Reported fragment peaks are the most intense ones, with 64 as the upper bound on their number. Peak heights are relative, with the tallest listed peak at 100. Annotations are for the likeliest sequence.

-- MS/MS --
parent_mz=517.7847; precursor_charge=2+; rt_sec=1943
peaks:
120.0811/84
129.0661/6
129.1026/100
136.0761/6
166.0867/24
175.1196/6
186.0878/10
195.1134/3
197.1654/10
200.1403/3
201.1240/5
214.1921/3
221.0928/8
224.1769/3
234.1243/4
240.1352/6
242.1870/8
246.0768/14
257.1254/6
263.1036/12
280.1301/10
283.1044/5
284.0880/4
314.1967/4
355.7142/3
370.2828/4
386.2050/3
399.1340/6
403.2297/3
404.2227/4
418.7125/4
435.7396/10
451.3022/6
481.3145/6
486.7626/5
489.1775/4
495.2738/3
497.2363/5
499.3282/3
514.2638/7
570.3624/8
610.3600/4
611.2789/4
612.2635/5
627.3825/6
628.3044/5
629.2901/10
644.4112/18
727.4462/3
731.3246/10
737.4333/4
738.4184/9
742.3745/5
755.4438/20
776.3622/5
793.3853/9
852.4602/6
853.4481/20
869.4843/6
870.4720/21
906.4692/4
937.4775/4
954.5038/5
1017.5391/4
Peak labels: 166.0867 y1 +F, 280.1301 y2 +N, 793.3853 y7, 906.4692 y8 +I, 242.1870 b2 +KI, 370.2828 b3 +K, 499.3282 b4 +E, 570.3624 b5 +A, 627.3825 b6 +G, 314.1967 b6++, 755.4438 b7 +Q, 869.4843 b8 +N, 263.1036 y2-NH3, 776.3622 y7-NH3, 224.1769 b2-H2O, 481.3145 b4-H2O, 610.3600 b6-NH3, 737.4333 b7-H2O, 738.4184 b7-NH3, 852.4602 b8-NH3, 214.1921 a2, 727.4462 a7, 257.1254 internal-AGQ, 386.2050 internal-KEAG, 120.0811 imm. F
Candidates, best first:
1) KIKEAGQNF | 0.99
Monoisotopic mass: 1033.5556 Da
Intensity explained: 41%
Bond coverage: 8 of 8
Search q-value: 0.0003
Protein: Nucleoredoxin (NXN, Q6DKJ4)
Organism: Homo sapiens
Precursor neutral mass: 1033.555 Da
Order not shown by the fragments: none

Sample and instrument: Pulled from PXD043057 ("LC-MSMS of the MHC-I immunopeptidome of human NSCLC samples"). This one is from Homo sapiens. Sample details: material: lung tumor tissue; clinical group: non-small cell lung carcinoma; extract: MHC class I immunoprecipitation (W6/32), eluted peptides. These peptides were analyzed without prior protease digestion. MS/MS acquired on orbitrap.